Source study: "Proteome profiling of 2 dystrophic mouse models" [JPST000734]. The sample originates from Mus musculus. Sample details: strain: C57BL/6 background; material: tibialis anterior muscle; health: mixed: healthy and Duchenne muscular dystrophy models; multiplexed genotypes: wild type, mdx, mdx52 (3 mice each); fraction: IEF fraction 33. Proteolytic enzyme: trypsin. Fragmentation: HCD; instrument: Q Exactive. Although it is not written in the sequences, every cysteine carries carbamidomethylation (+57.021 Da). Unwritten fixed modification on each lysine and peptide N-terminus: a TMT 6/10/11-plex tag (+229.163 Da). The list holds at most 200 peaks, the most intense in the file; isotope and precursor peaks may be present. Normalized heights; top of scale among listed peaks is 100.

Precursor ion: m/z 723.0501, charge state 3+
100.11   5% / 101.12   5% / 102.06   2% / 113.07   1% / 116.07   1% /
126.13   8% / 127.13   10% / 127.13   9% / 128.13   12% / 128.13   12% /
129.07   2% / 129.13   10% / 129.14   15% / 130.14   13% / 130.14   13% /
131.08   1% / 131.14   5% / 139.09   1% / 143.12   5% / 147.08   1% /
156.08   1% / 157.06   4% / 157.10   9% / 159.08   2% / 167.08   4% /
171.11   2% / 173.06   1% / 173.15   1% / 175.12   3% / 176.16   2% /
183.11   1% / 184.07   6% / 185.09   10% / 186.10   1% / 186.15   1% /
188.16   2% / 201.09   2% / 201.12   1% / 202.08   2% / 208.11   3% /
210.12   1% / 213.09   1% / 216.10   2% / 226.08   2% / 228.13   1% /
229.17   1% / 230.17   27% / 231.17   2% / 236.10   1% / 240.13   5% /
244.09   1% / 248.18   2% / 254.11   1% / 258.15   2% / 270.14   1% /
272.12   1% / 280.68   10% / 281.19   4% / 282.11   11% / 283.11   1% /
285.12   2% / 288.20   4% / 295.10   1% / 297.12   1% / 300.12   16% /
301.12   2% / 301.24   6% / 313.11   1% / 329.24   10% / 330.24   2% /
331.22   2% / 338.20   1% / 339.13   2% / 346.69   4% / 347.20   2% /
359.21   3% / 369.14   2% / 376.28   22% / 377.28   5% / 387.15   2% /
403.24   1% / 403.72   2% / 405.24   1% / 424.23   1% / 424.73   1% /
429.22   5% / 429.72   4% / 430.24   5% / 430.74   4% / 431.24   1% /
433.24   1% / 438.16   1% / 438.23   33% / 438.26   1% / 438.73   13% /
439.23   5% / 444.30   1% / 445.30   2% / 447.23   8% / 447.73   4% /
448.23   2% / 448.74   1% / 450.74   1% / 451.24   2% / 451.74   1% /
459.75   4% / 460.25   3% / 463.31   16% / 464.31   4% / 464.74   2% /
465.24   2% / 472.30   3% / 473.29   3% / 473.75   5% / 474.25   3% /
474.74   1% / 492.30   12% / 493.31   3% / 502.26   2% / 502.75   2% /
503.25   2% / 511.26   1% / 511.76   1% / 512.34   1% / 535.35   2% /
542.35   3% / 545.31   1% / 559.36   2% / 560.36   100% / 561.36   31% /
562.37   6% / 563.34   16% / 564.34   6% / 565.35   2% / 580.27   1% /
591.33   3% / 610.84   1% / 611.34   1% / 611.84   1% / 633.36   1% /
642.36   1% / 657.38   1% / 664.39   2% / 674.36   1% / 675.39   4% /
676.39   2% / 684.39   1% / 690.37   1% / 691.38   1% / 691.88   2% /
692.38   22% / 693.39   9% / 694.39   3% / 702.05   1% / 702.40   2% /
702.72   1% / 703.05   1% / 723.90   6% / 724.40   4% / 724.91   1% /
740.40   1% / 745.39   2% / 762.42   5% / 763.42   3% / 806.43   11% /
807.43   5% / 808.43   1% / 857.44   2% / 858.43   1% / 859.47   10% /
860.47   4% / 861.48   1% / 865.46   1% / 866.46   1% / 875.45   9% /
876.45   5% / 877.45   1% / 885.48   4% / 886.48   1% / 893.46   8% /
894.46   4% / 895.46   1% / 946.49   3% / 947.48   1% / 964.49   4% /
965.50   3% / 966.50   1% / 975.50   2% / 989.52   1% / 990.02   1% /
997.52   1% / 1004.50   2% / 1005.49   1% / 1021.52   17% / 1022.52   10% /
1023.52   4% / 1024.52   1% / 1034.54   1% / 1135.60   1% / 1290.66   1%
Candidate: VYAENSAGLSSPSDPSK - high, 99%
Modifications: only the fixed ones; Chemical formula: C88[13C]8H153N21[15N]2O33; Calculated mass: 2166.1210 Da; Precursor mass error: +3.4 ppm; Matched intensity: 75%; Backbone bonds with an ion: 14 of 16; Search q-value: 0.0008; Species: Mus musculus; Residues the ladder does not order: L9-S11
Ions assigned:
y1 +K 376.28
y2 +S 463.31
y3 +P 560.36
y3²⁺ 280.68
y4 +D 675.39
y4²⁺ 338.20
y5 +S 762.42
y6 +P 859.47
y6²⁺ 430.24
b1 +V 329.24
b2 +Y 492.30
b3 +A 563.34
b4 +E 692.38
b5 +N 806.43
b6 +S 893.46
b7 +A 964.49
b8 +G 1021.52
y2-H2O 445.30
y3-H2O 542.35
y4-H2O 657.38
y5-NH3 745.39
y7-NH3²⁺ 465.24
b6-H2O 875.45
b7-NH3 947.48
b11-H2O 1290.66
a1 301.24
a3 535.35
a4 664.39
a6 865.46
int(AG) 129.07
int(SA-CO) 131.08
int(GL-CO) 143.12
int(SP-CO) 157.10
int(SA) 159.08
int(SP-H2O) 167.08
int(GL) 171.11
int(LS-H2O) 183.11
int(NS-H2O) 184.07
int(SP) 185.09
int(AE) 201.09
int(LS) 201.12
int(NS) 202.08
int(DP) 213.09
int(SAG) 216.10
int(EN-H2O) 226.08
int(GLS-H2O) 240.13
int(EN) 244.09
int(SSP-H2O) 254.11
int(GLS) 258.15
int(SSP) 272.12
int(PSD-H2O) 282.11
int(PSD) 300.12
int(SPSD) 387.15
immonium E 102.06
cleaved tag 230.17
tag reporter 126.13
tag reporter 127.13
tag reporter 127.13
tag reporter 128.13
tag reporter 128.13
tag reporter 129.13
tag reporter 129.14
tag reporter 130.14
tag reporter 130.14
tag reporter 131.14
int(SP) M+1 186.10
cleaved tag M+1 231.17
y3²⁺ M+1 281.19
int(PSD-H2O) M+1 283.11
int(PSD) M+1 301.12
b1 M+1 330.24
y1 M+1 377.28
y6²⁺ M+1 430.74
y6²⁺ M+2 431.24
y2 M+1 464.31
b2 M+1 493.31
y3 M+1 561.36
y3 M+2 562.37
b3 M+1 564.34
b3 M+2 565.35
y4 M+1 676.39
b4 M+1 693.39
b4 M+2 694.39
y5 M+1 763.42
b5 M+1 807.43
b5 M+2 808.43
y6 M+1 860.47
y6 M+2 861.48
a6 M+1 866.46
b6-H2O M+1 876.45
b6-H2O M+2 877.45
b6 M+1 894.46
b6 M+2 895.46
b7 M+1 965.50
b7 M+2 966.50
b8 M+1 1022.52
b8 M+2 1023.52
b8 M+3 1024.52